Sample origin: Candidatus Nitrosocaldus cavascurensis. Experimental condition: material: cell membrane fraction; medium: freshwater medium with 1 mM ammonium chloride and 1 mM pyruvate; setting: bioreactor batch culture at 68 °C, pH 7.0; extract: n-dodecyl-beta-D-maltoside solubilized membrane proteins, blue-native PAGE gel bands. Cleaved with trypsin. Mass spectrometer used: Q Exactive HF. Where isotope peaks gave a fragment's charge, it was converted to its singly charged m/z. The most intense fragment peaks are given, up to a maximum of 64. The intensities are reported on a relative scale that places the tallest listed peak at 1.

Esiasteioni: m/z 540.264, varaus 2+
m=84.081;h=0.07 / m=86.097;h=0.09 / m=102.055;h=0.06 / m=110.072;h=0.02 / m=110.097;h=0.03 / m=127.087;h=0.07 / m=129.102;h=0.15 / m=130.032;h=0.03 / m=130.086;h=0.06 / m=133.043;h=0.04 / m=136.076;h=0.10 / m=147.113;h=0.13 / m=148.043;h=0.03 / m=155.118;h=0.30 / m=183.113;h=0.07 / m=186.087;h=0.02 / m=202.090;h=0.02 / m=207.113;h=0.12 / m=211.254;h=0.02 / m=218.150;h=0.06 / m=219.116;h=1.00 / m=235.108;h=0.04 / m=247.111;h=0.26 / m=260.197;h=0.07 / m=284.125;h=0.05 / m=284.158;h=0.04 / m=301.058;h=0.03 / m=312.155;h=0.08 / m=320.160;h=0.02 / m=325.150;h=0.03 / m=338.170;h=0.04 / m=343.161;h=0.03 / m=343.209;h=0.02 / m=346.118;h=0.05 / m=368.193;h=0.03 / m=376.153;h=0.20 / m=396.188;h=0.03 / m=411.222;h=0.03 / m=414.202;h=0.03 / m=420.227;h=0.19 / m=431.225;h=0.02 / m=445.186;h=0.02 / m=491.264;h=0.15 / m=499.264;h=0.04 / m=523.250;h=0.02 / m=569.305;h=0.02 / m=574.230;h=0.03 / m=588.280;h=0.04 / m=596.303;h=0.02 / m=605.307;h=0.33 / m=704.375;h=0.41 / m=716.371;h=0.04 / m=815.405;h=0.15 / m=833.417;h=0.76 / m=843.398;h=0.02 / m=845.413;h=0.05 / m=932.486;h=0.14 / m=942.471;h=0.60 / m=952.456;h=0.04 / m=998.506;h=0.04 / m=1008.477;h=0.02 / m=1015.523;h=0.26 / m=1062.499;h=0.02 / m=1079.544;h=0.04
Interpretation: AYEFHVDAK (0.80)
Annotated peaks: 84.081 is Imm-K-NH3, 102.055 is Imm-E, 110.072 is Imm-H, 129.102 is y1-H2O, 130.086 is y1-NH3, 136.076 is Imm-Y, 147.113 is y1, 207.113 is a2, 218.150 is y2, 235.108 is b2, 414.202 is y7-H2O^2, 569.305 is y5, 716.371 is y6, 845.413 is y7, 1008.477 is y8